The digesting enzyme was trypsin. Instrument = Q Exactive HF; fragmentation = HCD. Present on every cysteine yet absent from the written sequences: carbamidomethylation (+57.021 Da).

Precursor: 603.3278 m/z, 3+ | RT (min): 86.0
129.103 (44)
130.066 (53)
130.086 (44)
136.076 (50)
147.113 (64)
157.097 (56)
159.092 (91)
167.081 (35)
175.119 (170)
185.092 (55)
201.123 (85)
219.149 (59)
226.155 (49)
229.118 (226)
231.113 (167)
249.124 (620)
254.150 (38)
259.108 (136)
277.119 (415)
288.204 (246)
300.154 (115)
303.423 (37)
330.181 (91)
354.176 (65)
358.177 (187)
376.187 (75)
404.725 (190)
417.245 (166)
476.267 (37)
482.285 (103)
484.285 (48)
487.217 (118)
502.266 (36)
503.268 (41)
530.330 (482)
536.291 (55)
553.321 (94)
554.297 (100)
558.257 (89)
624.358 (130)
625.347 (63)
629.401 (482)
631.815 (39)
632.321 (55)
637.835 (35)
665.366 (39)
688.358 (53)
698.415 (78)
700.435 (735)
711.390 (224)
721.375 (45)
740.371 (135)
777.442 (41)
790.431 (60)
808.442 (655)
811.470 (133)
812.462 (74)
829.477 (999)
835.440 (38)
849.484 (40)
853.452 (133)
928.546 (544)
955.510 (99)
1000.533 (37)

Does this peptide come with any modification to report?
Modifications to report: none.

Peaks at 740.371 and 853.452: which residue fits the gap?
Gap of 113.081 observed, consistent with residue mass 113.084 for leucine or isoleucine (L/I).

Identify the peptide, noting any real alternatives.
SPGAQLWLFPSAAGLHR
Est. probability: 0.98

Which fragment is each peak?
157.097 a2 | 159.092 imm(W) | 167.081 b2-H2O | 175.119 y1 | 185.092 b2 | 354.176 PGAQ internal | 404.725 y8++ | 482.285 y4 | 553.321 y5 | 554.297 b6 | 624.358 y6 | 711.390 y7 | 740.371 b7 | 790.431 y8-H2O | 808.442 y8 | 835.440 b8-H2O | 853.452 b8 | 955.510 y9 | 1000.533 b9

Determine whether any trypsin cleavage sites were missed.
None.